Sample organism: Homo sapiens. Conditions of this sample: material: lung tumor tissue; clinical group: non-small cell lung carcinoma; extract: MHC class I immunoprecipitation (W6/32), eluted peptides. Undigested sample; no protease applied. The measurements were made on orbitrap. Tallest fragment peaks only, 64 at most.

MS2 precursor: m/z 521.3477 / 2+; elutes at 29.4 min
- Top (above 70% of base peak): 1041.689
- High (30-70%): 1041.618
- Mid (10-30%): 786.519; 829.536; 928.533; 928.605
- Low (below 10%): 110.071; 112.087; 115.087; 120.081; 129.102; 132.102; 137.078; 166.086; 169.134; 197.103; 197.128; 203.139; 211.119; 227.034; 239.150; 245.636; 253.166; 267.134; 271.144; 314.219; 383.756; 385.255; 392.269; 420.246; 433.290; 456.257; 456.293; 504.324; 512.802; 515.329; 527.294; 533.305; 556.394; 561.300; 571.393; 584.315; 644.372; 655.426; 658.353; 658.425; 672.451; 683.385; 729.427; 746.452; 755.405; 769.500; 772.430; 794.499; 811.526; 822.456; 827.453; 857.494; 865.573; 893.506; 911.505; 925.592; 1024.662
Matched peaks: y1 (132.102); y5 (571.393); y6 (658.425); y7 (786.519); b6 (655.426); b7 (811.526); y7-NH3 (769.500); y7-NH3++ (385.255); y8-NH3 (925.592); b2-NH3 (239.150); b7-NH3 (794.499); parent (1041.689); immonium R-NH3 (112.087)
Proposed peptides:
1. VRKSIARVL	almost certain, 99%
Modifications: none
Calculated monoisotopic mass: 1040.6818 Da
Cleavages seen: 6 of 8
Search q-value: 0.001
Protein's organism: Homo sapiens
Observed mass: 1040.681 Da
Apparently also in the isolation window: LRQEGVRAL (2+), giving y2 (203.139); y5 (515.329); b4 (527.294); b5 (584.315); y6 (644.372); b6 (683.385); y7 (772.430); y8 (928.533)